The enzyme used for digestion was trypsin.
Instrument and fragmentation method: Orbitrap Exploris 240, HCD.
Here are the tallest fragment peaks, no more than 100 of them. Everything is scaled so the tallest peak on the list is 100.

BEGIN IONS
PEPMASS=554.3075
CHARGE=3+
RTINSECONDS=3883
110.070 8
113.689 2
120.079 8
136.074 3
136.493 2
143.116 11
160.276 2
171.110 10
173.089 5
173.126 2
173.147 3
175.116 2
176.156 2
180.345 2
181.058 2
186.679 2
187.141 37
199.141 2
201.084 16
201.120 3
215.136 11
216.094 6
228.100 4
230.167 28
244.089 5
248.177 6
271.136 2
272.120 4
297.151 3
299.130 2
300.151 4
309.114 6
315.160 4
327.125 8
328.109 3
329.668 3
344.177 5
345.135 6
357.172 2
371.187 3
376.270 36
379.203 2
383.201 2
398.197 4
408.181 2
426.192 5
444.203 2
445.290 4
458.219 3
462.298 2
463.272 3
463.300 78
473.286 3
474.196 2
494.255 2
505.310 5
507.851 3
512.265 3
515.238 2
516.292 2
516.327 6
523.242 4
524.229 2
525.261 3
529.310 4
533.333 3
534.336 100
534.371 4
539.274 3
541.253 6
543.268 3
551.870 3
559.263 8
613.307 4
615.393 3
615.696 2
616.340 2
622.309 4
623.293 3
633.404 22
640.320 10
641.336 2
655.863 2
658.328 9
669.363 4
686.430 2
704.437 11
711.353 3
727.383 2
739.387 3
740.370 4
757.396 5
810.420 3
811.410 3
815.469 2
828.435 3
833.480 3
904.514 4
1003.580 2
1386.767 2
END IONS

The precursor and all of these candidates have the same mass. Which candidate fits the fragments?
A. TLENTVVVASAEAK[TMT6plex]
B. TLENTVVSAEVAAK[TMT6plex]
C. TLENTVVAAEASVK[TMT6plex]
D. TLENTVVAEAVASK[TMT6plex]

Candidate D. Matched fragment ions of the b and y series: 9 for A, 9 for B, 12 for C and 15 for D.

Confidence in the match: 99%
Interpreted peaks: {"143.116": "VA-CO internal", "171.110": "VA internal", "173.089": "AE-CO internal", "173.126": "TV-CO internal", "187.141": "a2", "199.141": "VV internal", "201.084": "AE internal", "201.120": "TV internal", "215.136": "b2", "216.094": "NT internal", "230.167": "whole tag", "244.089": "EN internal", "272.120": "AEA internal", "297.151": "NTV-H2O internal", "300.151": "VAE internal", "315.160": "NTV internal", "327.125": "ENT-H2O internal", "344.177": "b3", "345.135": "ENT internal", "357.172": "LEN internal", "371.187": "VAEA internal", "376.270": "y1", "444.203": "ENTV internal", "445.290": "y2-H2O", "458.219": "b4", "463.300": "y2", "516.327": "y3-H2O", "534.336": "y3", "541.253": "b5-H2O", "559.263": "b5", "615.393": "y4-H2O", "633.404": "y4", "640.320": "b6-H2O", "658.328": "b6", "686.430": "y5-H2O", "704.437": "y5", "739.387": "b7-H2O", "740.370": "b7-NH3", "757.396": "b7", "810.420": "b8-H2O", "811.410": "b8-NH3", "815.469": "y6-H2O", "828.435": "b8", "833.480": "y6", "904.514": "y7", "1003.580": "y8"}